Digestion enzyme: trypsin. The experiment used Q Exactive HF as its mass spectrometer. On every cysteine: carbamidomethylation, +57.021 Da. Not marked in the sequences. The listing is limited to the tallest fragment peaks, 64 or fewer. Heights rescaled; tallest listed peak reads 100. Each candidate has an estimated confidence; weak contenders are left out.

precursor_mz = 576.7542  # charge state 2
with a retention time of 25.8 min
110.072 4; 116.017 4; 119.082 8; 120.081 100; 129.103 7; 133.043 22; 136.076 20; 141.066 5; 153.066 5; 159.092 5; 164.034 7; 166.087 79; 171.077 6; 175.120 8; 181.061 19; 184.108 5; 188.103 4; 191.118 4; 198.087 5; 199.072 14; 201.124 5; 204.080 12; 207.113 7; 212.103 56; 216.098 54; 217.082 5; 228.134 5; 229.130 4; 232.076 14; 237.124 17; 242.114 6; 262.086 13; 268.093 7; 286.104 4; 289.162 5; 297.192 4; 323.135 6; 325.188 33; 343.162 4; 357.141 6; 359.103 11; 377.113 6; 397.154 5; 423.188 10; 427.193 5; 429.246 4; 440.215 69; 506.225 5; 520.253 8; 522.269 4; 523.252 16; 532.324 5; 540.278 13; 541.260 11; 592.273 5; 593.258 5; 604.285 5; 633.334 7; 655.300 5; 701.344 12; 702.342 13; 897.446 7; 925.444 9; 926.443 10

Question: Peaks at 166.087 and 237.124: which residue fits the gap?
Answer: Observed 71.037, residue mass 71.037, matched to alanine (A).

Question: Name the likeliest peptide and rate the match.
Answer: SQPNLDTCAF (high, 99%)

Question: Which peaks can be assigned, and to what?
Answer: 166.087: y1, 237.124: y2, 397.154: y3, 216.098: b2, 427.193: b4, 540.278: b5, 655.300: b6, 198.087: b2-H2O, 199.072: b2-NH3, 522.269: b5-H2O, 523.252: b5-NH3, 188.103: a2, 325.188: PNL internal, 343.162: NLD internal, 359.103: DTC-H2O internal, 377.113: DTC internal, 440.215: PNLD internal, 541.260: PNLDT internal, 120.081: imm(F), 133.043: imm(C(cam))

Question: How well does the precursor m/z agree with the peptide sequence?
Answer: The calculated m/z is 576.7531, so the error is +1.8 ppm.

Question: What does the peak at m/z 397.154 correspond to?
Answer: m/z 397.154 = y3; the last 3 residues (CAF), charge 1+.

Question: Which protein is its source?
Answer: Cystatin-S (CST4, P01036), residues 97 to 106; it is shared, with other genes numbering 2.

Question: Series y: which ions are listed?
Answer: y1, y2 and y3.